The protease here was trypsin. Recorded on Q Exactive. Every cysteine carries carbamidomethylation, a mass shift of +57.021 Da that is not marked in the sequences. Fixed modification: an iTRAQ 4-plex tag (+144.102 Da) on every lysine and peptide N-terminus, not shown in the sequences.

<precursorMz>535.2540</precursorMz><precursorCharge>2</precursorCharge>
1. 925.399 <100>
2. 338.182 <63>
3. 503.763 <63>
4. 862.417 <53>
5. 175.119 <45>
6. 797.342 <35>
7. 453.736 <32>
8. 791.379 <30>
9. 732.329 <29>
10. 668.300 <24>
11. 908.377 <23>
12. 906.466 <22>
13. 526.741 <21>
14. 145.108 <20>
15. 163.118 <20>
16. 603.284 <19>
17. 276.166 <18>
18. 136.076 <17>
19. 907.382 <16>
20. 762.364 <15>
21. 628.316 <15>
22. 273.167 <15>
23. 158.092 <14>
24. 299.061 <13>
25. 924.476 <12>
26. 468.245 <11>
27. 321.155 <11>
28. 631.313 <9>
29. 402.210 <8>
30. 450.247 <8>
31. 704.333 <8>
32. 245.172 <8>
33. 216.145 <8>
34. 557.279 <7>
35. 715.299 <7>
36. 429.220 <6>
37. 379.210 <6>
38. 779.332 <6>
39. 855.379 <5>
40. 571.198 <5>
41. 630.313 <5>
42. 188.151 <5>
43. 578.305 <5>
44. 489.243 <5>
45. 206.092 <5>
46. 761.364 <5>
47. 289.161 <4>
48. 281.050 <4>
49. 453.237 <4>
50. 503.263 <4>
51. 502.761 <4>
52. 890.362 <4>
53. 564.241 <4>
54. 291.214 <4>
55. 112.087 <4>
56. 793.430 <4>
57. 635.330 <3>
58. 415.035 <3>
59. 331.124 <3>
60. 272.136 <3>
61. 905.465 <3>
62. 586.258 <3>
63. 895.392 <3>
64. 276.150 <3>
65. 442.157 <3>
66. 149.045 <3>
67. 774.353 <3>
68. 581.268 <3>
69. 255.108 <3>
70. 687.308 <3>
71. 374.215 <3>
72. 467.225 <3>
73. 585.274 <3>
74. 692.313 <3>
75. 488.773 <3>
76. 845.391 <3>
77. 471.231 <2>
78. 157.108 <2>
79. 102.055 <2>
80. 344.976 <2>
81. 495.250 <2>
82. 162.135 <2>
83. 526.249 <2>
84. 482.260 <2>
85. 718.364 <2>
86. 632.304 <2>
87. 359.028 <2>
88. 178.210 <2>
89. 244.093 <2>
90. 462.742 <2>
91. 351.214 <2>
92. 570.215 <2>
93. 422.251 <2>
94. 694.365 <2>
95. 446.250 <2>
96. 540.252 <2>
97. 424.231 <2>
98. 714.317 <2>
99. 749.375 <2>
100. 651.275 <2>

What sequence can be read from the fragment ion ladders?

The neutral mass of the precursor (m/z 535.2540, 2+) is 1068.493 Da.

Starting from water plus a proton (19.018), the y series reads from the C-terminus:
y1 175.119: +156.101 = R
y2 338.182: +163.063 = Y
y3 467.225: +129.043 = E
y4 581.268: +114.043 = N
y5 668.300: +87.032 = S
y6 797.342: +129.042 = E
How far from the last y ion to MH+? 272.16 = Q with the terminal +144.10

b series, N-terminal end first, starting from the mass of a proton (1.007):
b1 273.167: +272.160 = Q with the terminal +144.10
b2 402.210: +129.043 = E
b3 489.243: +87.033 = S
b4 603.284: +114.041 = N
b5 732.329: +129.045 = E
b6 895.392: +163.063 = Y
Step from the final b ion to the whole peptide (MH+ - H2O): 156.10 = R

Assigned peptide QESNEYR, theoretical mass 1068.496 Da.

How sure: 0.99
Peaks accounted for: 175.119 -> y1, 338.182 -> y2, 467.225 -> y3, 581.268 -> y4, 668.300 -> y5, 797.342 -> y6, 273.167 -> b1, 402.210 -> b2, 489.243 -> b3, 603.284 -> b4, 732.329 -> b5, 895.392 -> b6, 157.108 -> y1-H2O, 158.092 -> y1-NH3, 321.155 -> y2-NH3, 564.241 -> y4-NH3, 651.275 -> y5-NH3, 779.332 -> y6-H2O, 471.231 -> b3-H2O, 585.274 -> b4-H2O, 586.258 -> b4-NH3, 714.317 -> b5-H2O, 715.299 -> b5-NH3, 245.172 -> a1, 374.215 -> a2, 704.333 -> a5, 526.249 -> p-H2O(2+), 526.741 -> p-NH3(2+), 331.124 -> int. ESN, 102.055 -> imm E, 112.087 -> imm R-NH3, 136.076 -> imm Y, 145.108 -> intact tag